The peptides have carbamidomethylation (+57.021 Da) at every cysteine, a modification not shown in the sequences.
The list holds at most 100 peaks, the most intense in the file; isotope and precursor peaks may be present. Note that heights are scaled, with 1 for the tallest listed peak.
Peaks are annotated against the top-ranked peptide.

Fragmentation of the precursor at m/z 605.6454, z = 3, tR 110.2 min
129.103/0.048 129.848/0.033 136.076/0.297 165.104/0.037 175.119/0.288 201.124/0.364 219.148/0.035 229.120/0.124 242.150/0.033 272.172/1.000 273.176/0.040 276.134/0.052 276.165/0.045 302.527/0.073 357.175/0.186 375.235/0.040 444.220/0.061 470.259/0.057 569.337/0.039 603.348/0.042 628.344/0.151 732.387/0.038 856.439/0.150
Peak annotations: 175.12 y(1), 272.17 y(2), 628.34 y(6), 856.44 y(8), 229.12 b(2), 357.18 b(3), 470.26 b(4), 569.34 b(5), 201.12 a(2), 242.15 internal IQ, 276.13 internal FQ, 273.18 y(2) isotope
Top hit: DIQIVFQDPMGALDPR
Estimated confidence: very likely
PTMs: none; Chemical formula: C80H127N21O25S; Intensity explained: 77%; Cleavages seen: 8 of 15; Precursor neutral mass: 1813.914 Da; Order not shown by the fragments: D1-I2, F6-D8, P9-M10, G11-D14

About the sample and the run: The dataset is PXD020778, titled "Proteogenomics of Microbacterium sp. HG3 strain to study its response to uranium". The sample comes from Microbacterium sp. The sample: strain: HG3. Digestion was done with trypsin. The measurements were made on Q Exactive HF.